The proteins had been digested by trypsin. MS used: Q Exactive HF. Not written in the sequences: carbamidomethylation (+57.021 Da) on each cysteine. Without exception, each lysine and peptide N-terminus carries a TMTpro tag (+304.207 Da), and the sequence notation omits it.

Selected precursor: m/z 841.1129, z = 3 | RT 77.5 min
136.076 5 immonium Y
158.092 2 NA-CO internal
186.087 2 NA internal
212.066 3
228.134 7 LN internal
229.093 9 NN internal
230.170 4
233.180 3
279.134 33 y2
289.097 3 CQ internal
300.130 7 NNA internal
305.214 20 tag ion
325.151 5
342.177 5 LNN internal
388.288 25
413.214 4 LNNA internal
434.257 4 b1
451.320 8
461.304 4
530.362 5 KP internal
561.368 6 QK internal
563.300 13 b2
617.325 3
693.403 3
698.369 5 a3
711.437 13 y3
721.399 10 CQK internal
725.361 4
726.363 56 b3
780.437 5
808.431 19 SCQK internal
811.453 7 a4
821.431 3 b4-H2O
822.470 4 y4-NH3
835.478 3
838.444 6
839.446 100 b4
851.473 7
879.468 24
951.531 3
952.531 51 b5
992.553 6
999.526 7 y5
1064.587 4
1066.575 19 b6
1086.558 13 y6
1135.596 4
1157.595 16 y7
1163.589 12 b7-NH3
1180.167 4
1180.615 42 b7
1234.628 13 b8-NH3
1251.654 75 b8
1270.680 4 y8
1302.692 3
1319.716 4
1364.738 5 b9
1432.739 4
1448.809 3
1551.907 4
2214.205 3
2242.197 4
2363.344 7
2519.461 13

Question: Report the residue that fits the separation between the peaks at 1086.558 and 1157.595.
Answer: The distance between the peaks is 71.037, which fits the residue mass of alanine (A), 71.037.

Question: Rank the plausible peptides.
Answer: EEYILNNAIASCQKPY
Est. probability: 0.99

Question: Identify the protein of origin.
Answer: 3-hydroxyisobutyryl-CoA hydrolase, mitochondrial (Hibch, Q5XIE6), residues 119 to 134.

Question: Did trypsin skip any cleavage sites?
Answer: No missed sites.

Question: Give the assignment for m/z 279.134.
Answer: The m/z 279.134 peak is y2, meaning the last 2 residues (PY), charge 1+.

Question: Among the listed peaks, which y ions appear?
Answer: y2, y3, y5, y6, y7 and y8.